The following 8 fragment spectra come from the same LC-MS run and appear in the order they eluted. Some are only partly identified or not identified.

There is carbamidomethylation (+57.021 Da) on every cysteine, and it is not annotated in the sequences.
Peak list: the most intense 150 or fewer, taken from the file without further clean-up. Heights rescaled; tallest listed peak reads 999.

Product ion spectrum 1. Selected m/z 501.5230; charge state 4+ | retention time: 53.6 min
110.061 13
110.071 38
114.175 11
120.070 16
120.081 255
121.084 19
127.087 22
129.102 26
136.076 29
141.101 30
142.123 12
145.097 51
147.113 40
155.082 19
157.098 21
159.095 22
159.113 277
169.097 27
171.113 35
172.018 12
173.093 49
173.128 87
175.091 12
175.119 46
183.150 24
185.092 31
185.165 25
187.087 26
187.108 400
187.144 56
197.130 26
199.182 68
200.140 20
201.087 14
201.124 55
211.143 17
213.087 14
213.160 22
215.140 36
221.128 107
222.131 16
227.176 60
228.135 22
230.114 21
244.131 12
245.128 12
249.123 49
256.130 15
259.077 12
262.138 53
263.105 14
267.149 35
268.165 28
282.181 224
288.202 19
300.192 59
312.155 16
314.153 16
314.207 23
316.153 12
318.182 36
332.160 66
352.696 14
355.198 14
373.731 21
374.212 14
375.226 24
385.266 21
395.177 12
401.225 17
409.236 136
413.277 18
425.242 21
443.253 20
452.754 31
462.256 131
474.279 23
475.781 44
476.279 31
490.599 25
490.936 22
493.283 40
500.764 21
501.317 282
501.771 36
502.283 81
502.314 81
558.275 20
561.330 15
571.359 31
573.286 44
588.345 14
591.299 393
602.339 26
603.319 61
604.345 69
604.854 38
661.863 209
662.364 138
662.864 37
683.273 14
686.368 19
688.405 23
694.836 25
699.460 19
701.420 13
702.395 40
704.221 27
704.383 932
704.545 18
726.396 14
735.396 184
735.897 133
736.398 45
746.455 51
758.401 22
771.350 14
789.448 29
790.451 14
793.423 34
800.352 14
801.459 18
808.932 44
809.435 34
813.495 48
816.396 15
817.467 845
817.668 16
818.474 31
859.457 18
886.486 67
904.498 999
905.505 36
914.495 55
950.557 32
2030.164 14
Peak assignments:
y1: 175.119
y5: 571.359
y6: 699.460
y7: 813.495
y8: 950.557
y8^2+: 475.781
y11^2+: 604.345
y12^2+: 661.863
y13^2+: 735.396
y13^3+: 490.599
y14^2+: 808.932
y15^2+: 859.457
b2: 173.093
y13-18^2+: 726.396
b2-18: 155.082
b3-18: 268.165
a2: 145.097
H immonium: 110.071
F immonium: 120.081
F immonium 13C: 121.084
y8^2+ 13C: 476.279
y13^3+ 13C: 490.936
y12^2+ 13C: 662.364
y12^2+ 13C2: 662.864
y13^2+ 13C: 735.897
y13^2+ 13C2: 736.398
y14^2+ 13C: 809.435
Likeliest peptide: ATLTFFN(deam)SAVHNKPSLVR
ID confidence: 98%
Chemical formula: C91H143N25O26 | Calculated mass: 2002.0636 Da | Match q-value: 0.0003

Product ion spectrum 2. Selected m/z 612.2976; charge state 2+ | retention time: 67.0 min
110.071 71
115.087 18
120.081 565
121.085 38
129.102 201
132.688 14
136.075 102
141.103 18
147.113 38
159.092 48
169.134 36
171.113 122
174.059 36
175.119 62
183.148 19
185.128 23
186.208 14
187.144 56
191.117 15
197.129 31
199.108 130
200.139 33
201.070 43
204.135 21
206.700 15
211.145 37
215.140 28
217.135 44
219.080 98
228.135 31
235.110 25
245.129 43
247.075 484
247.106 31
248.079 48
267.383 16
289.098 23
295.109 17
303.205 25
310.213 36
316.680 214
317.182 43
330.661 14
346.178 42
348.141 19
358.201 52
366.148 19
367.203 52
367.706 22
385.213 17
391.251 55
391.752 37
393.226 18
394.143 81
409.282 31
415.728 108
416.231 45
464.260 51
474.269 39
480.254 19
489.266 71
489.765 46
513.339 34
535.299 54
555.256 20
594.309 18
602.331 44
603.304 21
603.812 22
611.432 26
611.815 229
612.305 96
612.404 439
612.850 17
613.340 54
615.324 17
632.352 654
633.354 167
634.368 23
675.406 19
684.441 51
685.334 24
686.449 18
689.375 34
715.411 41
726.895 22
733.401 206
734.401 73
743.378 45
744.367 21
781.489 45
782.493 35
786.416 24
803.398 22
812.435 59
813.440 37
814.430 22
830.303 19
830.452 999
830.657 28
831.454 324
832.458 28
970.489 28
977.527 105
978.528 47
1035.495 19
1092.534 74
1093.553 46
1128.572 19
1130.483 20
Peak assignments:
y1: 175.119
y3: 393.226
y4: 464.260
y5: 535.299
y6: 632.352
y6^2+: 316.680
y7: 733.401
y7^2+: 367.203
y8: 830.452
y8^2+: 415.728
y9: 977.527
y9^2+: 489.266
y10: 1092.534
b2: 247.075
b3: 394.143
y6-17: 615.324
y7-18^2+: 358.201
y8-18: 812.435
y9-18^2+: 480.254
a2: 219.080
a3: 366.148
internal-PT-28: 171.113
internal-PT: 199.108
internal-FP-28: 217.135
internal-FP: 245.129
internal-FPT: 346.178
F immonium: 120.081
F immonium 13C: 121.085
b2 13C: 248.079
y6^2+ 13C: 317.182
y7^2+ 13C: 367.706
y8^2+ 13C: 416.231
y9^2+ 13C: 489.765
y6 13C: 633.354
y7 13C: 734.401
y8-18 13C: 813.440
y8 13C: 831.454
y8 13C2: 832.458
y9 13C: 978.528
Likeliest peptide: MDFPTPAAAFR
ID confidence: 99%
Chemical formula: C56H82N14O15S | Calculated mass: 1222.5805 Da | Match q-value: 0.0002 | Termini: one end was not made by the enzyme

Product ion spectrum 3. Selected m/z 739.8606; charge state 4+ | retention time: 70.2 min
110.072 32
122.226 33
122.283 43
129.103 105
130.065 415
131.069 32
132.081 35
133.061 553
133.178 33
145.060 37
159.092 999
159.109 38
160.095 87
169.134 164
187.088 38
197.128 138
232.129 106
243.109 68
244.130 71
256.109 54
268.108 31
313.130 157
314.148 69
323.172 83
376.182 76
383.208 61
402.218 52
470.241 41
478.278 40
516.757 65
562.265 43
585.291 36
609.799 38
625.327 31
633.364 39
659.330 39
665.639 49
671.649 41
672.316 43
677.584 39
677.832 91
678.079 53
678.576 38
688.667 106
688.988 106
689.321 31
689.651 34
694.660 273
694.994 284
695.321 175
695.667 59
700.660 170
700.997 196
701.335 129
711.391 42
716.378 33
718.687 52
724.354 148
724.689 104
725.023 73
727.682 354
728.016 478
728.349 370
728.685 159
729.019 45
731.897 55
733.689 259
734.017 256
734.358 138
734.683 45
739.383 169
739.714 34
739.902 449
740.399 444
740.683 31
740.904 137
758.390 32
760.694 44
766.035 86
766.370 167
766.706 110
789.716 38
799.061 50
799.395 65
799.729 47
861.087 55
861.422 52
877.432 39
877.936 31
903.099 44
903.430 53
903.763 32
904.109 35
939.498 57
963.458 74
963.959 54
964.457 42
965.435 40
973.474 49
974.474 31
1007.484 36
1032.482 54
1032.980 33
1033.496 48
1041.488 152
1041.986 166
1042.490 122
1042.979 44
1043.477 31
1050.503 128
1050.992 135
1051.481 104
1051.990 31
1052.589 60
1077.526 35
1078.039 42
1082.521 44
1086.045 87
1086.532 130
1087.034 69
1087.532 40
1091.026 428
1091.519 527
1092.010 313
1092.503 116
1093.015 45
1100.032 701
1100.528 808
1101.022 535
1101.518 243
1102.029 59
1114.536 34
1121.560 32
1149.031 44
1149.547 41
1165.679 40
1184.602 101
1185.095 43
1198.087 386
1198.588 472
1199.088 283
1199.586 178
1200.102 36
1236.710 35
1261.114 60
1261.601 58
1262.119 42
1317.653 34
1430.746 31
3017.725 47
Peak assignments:
y1: 133.061
y2: 232.129
y4: 376.182
y5: 562.265
y7: 758.390
b5: 478.278
b10^2+: 516.757
b11^2+: 609.799
b12: 1317.653
b12^2+: 659.330
b13: 1430.746
b16^2+: 877.432
b16^3+: 585.291
b18^2+: 963.458
b19^3+: 671.649
b20^2+: 1050.503
b20^3+: 700.660
b21^2+: 1100.032
b21^3+: 733.689
b22^3+: 766.035
b23^2+: 1198.087
b23^3+: 799.061
b24^3+: 861.087
y20-17^2+: 1051.481
b20-18^2+: 1041.488
b21-18^2+: 1091.026
internal-SG: 145.060
internal-VP-28: 169.134
internal-VP: 197.128
internal-SGV: 244.130
internal-PVW: 383.208
internal-PVWS: 470.241
H immonium: 110.072
W immonium: 159.092
W immonium 13C: 160.095
b20^3+ 13C: 700.997
b20^3+ 13C2: 701.335
b21^3+ 13C: 734.017
b21^3+ 13C2: 734.358
b22^3+ 13C: 766.370
b22^3+ 13C2: 766.706
b23^3+ 13C: 799.395
b23^3+ 13C2: 799.729
b24^3+ 13C: 861.422
b16^2+ 13C: 877.936
b18^2+ 13C: 963.959
b18^2+ 13C2: 964.457
b20-18^2+ 13C: 1041.986
b20-18^2+ 13C2: 1042.490
y20-17^2+ 13C: 1051.990
b21-18^2+ 13C: 1091.519
b21^2+ 13C: 1100.528
b21^2+ 13C2: 1101.022
b21^2+ 13C3: 1101.518
b23^2+ 13C: 1198.588
b23^2+ 13C2: 1199.088
b23^2+ 13C3: 1199.586
Likeliest peptide: LGVHALSCHGWVLGEHGDSSVPVWSGVN
ID confidence: 99%
Chemical formula: C131H194N38O39S | Calculated mass: 2955.4086 Da | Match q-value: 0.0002 | Termini: one end was not made by the enzyme

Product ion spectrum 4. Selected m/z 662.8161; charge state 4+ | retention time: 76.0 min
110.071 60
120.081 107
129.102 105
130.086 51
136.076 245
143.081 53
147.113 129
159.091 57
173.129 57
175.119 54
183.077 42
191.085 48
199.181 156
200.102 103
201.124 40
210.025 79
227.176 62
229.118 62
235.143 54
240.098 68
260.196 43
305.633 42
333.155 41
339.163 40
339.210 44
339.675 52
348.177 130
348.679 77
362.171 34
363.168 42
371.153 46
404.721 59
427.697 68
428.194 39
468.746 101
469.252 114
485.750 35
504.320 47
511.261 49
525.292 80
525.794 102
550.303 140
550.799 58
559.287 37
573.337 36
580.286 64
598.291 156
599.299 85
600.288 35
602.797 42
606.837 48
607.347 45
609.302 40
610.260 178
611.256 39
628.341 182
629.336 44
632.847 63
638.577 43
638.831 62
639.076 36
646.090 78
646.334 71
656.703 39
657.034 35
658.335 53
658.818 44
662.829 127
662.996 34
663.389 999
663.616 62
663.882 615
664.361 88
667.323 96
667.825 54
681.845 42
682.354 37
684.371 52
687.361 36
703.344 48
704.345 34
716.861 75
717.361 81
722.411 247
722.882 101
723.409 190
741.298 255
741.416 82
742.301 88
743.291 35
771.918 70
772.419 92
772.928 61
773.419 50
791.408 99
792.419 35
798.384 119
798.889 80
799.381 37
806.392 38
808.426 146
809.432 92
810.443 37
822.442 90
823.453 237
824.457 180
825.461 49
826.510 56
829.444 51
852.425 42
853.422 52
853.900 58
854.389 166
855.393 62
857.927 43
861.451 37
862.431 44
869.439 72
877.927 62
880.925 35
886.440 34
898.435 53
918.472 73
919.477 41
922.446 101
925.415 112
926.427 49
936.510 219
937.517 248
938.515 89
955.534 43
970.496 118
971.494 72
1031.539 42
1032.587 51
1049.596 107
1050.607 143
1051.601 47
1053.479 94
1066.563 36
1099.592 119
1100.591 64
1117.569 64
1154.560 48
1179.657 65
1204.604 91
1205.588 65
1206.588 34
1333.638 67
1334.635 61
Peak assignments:
y1: 147.113
y6: 684.371
y8: 869.439
y9: 970.496
y9^2+: 485.750
y10: 1117.569
y10^2+: 559.287
y11: 1204.604
y11^2+: 602.797
y12: 1333.638
y12^2+: 667.323
y13^2+: 716.861
y14^2+: 798.384
y15^2+: 862.431
b5: 610.260
b5^2+: 305.633
b6: 741.298
b6^2+: 371.153
b7: 854.389
b7^2+: 427.697
b8: 925.415
b9: 1053.479
y1-18: 129.102
y1-17: 130.086
y8-17: 852.425
y12-17^2+: 658.818
y15-18^2+: 853.422
y15-17^2+: 853.900
internal-AQY: 363.168
H immonium: 110.071
F immonium: 120.081
Y immonium: 136.076
b7^2+ 13C: 428.194
y12^2+ 13C: 667.825
y13^2+ 13C: 717.361
b6 13C: 742.301
y14^2+ 13C: 798.889
b7 13C: 855.393
y9 13C: 971.494
y12 13C: 1334.635
Likeliest peptide: SHQEQMLAQYVESFTQGSIEAHK
ID confidence: 99%
Chemical formula: C114H174N32O39S | Calculated mass: 2647.2337 Da | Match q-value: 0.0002 | Termini: one end was not made by the enzyme

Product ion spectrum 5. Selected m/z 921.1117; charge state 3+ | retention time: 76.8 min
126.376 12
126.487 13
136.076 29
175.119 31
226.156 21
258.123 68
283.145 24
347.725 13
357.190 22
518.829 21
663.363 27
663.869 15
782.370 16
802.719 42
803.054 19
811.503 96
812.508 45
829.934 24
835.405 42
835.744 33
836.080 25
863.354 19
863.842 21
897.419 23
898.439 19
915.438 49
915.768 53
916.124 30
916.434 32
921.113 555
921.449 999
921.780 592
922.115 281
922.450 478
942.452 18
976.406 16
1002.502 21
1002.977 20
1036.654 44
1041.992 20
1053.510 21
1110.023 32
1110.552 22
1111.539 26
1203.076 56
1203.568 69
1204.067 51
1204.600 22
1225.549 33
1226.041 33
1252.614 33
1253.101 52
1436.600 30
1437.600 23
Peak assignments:
y1: 175.119
y7: 811.503
y9: 1036.654
y9^2+: 518.829
y11^2+: 663.363
y14^2+: 829.934
y15^2+: 898.439
y17^2+: 1002.502
y19^2+: 1110.023
y20^2+: 1203.076
y21^2+: 1252.614
y21^3+: 835.405
b2: 258.123
b3: 357.190
b12: 1436.600
b14^2+: 863.354
precursor-17^3+: 915.438
precursor^3+: 921.113
internal-PK: 226.156
y11^2+ 13C: 663.869
y7 13C: 812.508
y21^3+ 13C: 835.744
y21^3+ 13C2: 836.080
precursor-17^3+ 13C: 915.768
precursor^3+ 13C: 921.449
precursor^3+ 13C2: 921.780
precursor^3+ 13C3: 922.115
y20^2+ 13C: 1203.568
y20^2+ 13C2: 1204.067
b12 13C: 1437.600
Likeliest peptide: AWVWNTHADFADECPKPELLAIR, carrying a sodium ion in place of a proton (+21.982 Da) at an undetermined site
ID confidence: 40%

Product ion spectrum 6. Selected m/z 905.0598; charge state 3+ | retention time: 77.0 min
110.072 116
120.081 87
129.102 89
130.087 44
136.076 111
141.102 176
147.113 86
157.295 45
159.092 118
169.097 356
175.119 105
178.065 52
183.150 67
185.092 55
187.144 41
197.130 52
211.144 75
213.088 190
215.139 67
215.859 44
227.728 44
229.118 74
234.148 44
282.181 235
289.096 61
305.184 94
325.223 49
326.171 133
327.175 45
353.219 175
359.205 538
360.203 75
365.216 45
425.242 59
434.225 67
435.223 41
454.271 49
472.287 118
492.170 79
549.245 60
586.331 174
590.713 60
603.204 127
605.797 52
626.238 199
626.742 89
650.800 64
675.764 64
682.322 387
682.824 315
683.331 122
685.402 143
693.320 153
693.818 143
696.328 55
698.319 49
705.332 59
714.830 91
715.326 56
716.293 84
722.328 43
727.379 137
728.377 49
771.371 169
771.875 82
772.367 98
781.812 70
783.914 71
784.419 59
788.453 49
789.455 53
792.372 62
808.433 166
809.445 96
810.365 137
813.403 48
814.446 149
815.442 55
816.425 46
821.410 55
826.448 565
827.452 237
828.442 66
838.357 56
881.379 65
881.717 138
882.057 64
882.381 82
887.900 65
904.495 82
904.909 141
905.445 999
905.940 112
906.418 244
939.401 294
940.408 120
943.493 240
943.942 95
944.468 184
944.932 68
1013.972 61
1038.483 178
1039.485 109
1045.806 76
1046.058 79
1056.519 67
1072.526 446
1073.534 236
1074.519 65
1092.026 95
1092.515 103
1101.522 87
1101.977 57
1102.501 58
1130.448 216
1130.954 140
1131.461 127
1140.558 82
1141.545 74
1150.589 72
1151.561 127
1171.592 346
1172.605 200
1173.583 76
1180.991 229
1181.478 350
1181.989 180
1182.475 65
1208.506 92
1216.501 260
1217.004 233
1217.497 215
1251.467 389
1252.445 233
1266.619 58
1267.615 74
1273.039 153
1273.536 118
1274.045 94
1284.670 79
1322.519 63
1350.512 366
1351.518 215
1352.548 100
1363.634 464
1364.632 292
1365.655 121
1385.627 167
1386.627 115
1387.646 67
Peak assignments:
y1: 147.113
y2: 234.148
y3: 305.184
y4: 434.225
y5: 549.245
y6: 696.328
y7: 810.365
y8: 939.401
y9: 1038.483
y10: 1151.561
y12: 1363.634
y12^2+: 682.322
y20^2+: 1130.448
y21^2+: 1180.991
y22^2+: 1216.501
y23^2+: 1273.039
y24^3+: 881.379
b2: 169.097
b3: 282.181
b4: 353.219
b5: 454.271
b12: 1251.467
b13: 1350.512
y1-18: 129.102
y1-17: 130.087
a2: 141.102
a4: 325.223
internal-EVP: 326.171
internal-VPDL: 425.242
F immonium: 120.081
internal-EVP 13C: 327.175
y12^2+ 13C: 682.824
y12^2+ 13C2: 683.331
y24^3+ 13C: 881.717
y24^3+ 13C2: 882.057
y8 13C: 940.408
y9 13C: 1039.485
y20^2+ 13C: 1130.954
y20^2+ 13C2: 1131.461
y22^2+ 13C: 1217.004
y22^2+ 13C2: 1217.497
y23^2+ 13C: 1273.536
y23^2+ 13C2: 1274.045
b13 13C: 1351.518
y12 13C: 1364.632
Likeliest peptide: APLATGEDDDDEVPDLVENFDEASK + a sodium ion in place of a proton (+21.982 Da) (site open)
ID confidence: 90%

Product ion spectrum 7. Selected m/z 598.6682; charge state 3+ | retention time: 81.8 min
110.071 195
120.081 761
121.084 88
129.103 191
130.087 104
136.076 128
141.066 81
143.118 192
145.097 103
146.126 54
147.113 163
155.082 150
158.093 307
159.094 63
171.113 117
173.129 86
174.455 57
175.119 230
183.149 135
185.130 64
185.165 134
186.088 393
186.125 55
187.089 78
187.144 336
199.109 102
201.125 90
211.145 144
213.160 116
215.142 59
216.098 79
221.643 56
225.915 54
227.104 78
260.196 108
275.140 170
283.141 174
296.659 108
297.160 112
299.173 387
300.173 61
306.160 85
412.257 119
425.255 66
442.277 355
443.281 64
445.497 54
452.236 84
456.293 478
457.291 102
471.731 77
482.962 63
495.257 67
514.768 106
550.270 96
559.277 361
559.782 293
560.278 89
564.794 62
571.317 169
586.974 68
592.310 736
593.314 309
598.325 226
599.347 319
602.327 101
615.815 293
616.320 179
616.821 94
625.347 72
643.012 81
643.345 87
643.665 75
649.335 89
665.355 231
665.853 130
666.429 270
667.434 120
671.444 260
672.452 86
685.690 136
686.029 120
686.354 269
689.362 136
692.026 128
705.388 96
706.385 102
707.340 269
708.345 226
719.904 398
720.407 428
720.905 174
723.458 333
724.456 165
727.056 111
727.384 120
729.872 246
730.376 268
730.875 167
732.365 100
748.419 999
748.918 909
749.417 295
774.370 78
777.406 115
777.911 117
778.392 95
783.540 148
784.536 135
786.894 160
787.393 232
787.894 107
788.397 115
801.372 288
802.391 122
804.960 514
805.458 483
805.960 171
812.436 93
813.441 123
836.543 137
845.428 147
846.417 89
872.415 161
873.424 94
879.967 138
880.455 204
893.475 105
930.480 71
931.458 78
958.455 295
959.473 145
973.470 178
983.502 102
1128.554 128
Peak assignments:
y1: 175.119
y4: 456.293
y6: 666.429
y7: 723.458
y8: 836.543
y14^2+: 719.904
y15^2+: 748.419
y16^2+: 804.960
b2: 186.088
b3: 299.173
b10: 958.455
b12: 1128.554
a2: 158.093
a2 13C: 159.094
b2 13C: 187.089
y6 13C: 667.434
y14^2+ 13C: 720.407
y14^2+ 13C2: 720.905
y7 13C: 724.456
y15^2+ 13C: 748.918
y15^2+ 13C2: 749.417
y16^2+ 13C: 805.458
y16^2+ 13C2: 805.960
Likeliest peptide: NALGPGLSPELGPLPALR with a sodium ion in place of a proton (+21.982 Da) (unlocalised)
ID confidence: 40%

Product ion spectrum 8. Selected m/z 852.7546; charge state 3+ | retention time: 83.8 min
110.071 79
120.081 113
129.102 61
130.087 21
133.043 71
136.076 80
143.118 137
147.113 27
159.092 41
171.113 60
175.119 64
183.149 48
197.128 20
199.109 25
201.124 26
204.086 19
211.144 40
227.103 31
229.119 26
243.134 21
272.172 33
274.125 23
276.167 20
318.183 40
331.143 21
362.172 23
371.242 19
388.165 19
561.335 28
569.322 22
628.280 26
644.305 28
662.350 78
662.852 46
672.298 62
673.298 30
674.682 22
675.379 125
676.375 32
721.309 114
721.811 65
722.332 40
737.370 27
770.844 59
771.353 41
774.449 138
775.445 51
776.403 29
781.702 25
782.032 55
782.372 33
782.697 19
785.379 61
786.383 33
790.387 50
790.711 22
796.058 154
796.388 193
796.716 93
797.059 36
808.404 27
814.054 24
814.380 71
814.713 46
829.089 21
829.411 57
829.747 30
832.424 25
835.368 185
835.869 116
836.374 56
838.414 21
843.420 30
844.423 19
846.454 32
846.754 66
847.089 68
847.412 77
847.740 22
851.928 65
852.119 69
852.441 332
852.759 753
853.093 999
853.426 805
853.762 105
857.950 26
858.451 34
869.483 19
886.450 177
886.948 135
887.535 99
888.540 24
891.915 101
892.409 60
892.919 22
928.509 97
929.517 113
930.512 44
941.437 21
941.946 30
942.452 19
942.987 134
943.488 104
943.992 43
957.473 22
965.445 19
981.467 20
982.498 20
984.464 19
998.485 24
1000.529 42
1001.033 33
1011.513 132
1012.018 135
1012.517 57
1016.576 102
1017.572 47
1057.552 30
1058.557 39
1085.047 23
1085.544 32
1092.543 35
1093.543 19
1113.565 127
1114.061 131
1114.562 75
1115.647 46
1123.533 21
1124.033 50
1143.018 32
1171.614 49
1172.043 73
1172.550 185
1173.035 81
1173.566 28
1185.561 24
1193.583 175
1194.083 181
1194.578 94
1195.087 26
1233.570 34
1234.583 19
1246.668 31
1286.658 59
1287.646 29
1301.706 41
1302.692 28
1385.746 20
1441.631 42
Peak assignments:
y1: 175.119
y2: 276.167
y5: 561.335
y6: 675.379
y7: 774.449
y8: 887.535
y9: 1016.576
y10: 1115.647
y12^2+: 662.350
y14^2+: 776.403
y15^2+: 857.950
y16^2+: 886.450
y17^2+: 942.987
y18^2+: 1011.513
y19^2+: 1085.047
y20^2+: 1113.565
y21^2+: 1193.583
y21^3+: 796.058
b2: 171.113
b3: 331.143
b4: 388.165
b6: 672.298
b7: 785.379
b11: 1233.570
b13: 1441.631
b13^2+: 721.309
b14^2+: 770.844
b15^2+: 835.368
b16^2+: 891.915
b17^2+: 941.437
b18^2+: 998.485
a2: 143.118
precursor-18^3+: 846.754
precursor^3+: 852.759
internal-VT: 201.124
internal-LD: 229.119
internal-EL: 243.134
H immonium: 110.071
F immonium: 120.081
C(cam) immonium: 133.043
Y immonium: 136.076
y12^2+ 13C: 662.852
b6 13C: 673.298
b13^2+ 13C: 721.811
b14^2+ 13C: 771.353
y7 13C: 775.445
b7 13C: 786.383
y21^3+ 13C: 796.388
y21^3+ 13C2: 796.716
b15^2+ 13C: 835.869
b15^2+ 13C2: 836.374
precursor-18^3+ 13C: 847.089
precursor^3+ 13C: 853.093
precursor^3+ 13C2: 853.426
precursor^3+ 13C3: 853.762
y15^2+ 13C: 858.451
y16^2+ 13C: 886.948
y8 13C: 888.540
b16^2+ 13C: 892.409
b17^2+ 13C: 941.946
b17^2+ 13C2: 942.452
y17^2+ 13C: 943.488
y17^2+ 13C2: 943.992
y18^2+ 13C: 1012.018
y18^2+ 13C2: 1012.517
y9 13C: 1017.572
y19^2+ 13C: 1085.544
y20^2+ 13C: 1114.061
y20^2+ 13C2: 1114.562
y21^2+ 13C: 1194.083
y21^2+ 13C2: 1194.578
y21^2+ 13C3: 1195.087
b11 13C: 1234.583
Likeliest peptide: AVCGFHLGYLDGEVELVNSVVTR plus a sodium ion in place of a proton (+21.982 Da), site not determined
ID confidence: 90%

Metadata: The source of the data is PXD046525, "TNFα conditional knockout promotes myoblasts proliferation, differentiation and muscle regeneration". The specimen is from Mus musculus. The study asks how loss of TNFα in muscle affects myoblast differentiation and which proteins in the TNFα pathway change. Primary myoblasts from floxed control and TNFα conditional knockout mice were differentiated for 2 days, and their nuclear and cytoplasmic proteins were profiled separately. Experimental condition: material: primary myoblasts; genotype: floxed control (Tnf flox); time: 2 days differentiation; extract: cytoplasmic protein fraction. Proteins were subjected to digestion with trypsin. The fragmentation method was HCD, and the measurements were made on Orbitrap Exploris 480.